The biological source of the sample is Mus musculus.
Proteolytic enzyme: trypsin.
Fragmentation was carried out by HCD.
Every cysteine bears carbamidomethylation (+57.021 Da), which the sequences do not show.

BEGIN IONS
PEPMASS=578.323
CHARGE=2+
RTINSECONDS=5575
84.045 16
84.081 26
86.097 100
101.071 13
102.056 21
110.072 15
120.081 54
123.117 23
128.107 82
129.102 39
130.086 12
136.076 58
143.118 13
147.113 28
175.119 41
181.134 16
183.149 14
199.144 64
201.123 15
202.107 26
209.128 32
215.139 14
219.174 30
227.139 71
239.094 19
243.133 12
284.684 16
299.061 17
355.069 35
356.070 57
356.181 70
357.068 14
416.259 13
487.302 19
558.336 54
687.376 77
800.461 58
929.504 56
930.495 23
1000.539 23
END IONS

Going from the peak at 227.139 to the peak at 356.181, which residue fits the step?
A difference of 129.042 is observed; it matches glutamate (E), residue mass 129.043.

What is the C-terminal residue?
Arginine (R).

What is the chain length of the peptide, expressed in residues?
Length: 10 residues.

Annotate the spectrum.
m/z 175.12: y1
m/z 416.26: y3
m/z 487.30: y4
m/z 558.34: y5
m/z 687.38: y6
m/z 800.46: y7
m/z 929.50: y8
m/z 1000.54: y9
m/z 227.14: b2
m/z 356.18: b3
m/z 209.13: b2-H2O
m/z 128.11: a1
m/z 199.14: a2
m/z 215.14: EL-CO internal
m/z 243.13: EL internal
m/z 84.05: Imm-E-H2O
m/z 86.10: Imm-L/I
m/z 101.07: Imm-Q
m/z 102.06: Imm-E

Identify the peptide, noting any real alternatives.
[Acetyl]-LAELEAALQR (85%) / other (15%)

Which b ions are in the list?
b2 and b3.